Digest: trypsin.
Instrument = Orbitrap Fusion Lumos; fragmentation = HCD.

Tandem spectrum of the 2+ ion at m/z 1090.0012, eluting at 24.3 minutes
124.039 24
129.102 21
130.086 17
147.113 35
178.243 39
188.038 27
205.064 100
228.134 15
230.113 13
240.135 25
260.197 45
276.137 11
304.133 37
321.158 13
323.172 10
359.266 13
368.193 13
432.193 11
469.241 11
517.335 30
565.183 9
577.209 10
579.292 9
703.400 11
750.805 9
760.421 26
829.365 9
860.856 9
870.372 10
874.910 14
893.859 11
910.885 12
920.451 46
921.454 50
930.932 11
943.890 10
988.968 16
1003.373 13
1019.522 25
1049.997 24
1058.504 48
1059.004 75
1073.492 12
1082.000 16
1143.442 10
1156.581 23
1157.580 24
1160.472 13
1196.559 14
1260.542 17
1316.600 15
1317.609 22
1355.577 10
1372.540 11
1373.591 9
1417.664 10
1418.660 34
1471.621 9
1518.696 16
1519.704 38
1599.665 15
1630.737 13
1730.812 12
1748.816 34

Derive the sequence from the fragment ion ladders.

The 2+ precursor ion, m/z 1090.0012, has neutral mass 2177.988 Da.

y series (read from the C-terminus; start 19.018, water plus a proton):
y1 147.113: +128.095 = K
y2 260.197: +113.084 = L/I
y3 359.266: +99.069 = V
y5 517.335: +158.069 = a gap that could be A + S, or G + T
y? 703.400: +186.065 = a gap that could be W, or A + D, or E + G
y? 760.421: +57.021 = G
y? 920.451: +160.030 = C(+57.02)
y? 1019.522: +99.071 = V
y? 1156.581: +137.059 = H
y? 1316.600: +160.019 = C(+57.02)
y? 1417.664: +101.064 = T
y? 1518.696: +101.032 = T
Last y ion to MH+: 660.30 = unidentified residues

Reading the b ions from the N-terminus, with a proton (1.007) as the start:
b2 205.064: +204.057 = a gap that could be G + M(+15.99)
b3 304.133: +99.069 = V
b4 432.193: +128.060 = Q
b? 1160.472: +728.279 = unidentified residues

b 432.193 plus y 1518.696 differs from the neutral mass plus two protons by 229.11 = a gap that could be Q + T

These steps get as far as [gap 204.057]VQ[gap 229.11]TTC[+57.0215]HVC[+57.0215]G[gap 186.065][gap 158.069]VLK, leaving the gaps open. Leu and Ile weigh the same, so both are written L.

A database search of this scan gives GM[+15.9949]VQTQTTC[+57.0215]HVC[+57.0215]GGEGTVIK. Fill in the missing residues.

- GM[+15.9949]: calculated 204.057, observed 204.057
- TQ: calculated 229.106, observed 229.11
- GE: calculated 186.064, observed 186.065
- GT: calculated 158.069, observed 158.069
Total: 2177.987 Da calculated, 2177.988 Da from the precursor.

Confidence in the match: 99%
Fragment matches: y1-H2O at 129.102; y1-NH3 at 130.086; y1 at 147.113; b2 at 205.064; b3-CH4SO at 240.135; y2 at 260.197; a3 at 276.137; b3 at 304.133; y3 at 359.266; b4-CH4SO at 368.193; b4 at 432.193; b5-CH4SO at 469.241; y5 at 517.335; y7 at 703.400; y8 at 760.421; y9 at 920.451; y9 iso1 at 921.454; y10 at 1019.522; y11 at 1156.581; y11 iso1 at 1157.580; b10 at 1160.472; y12 at 1316.600; y12 iso1 at 1317.609; b12-CH4SO at 1355.577; y13 at 1417.664; y14 at 1518.696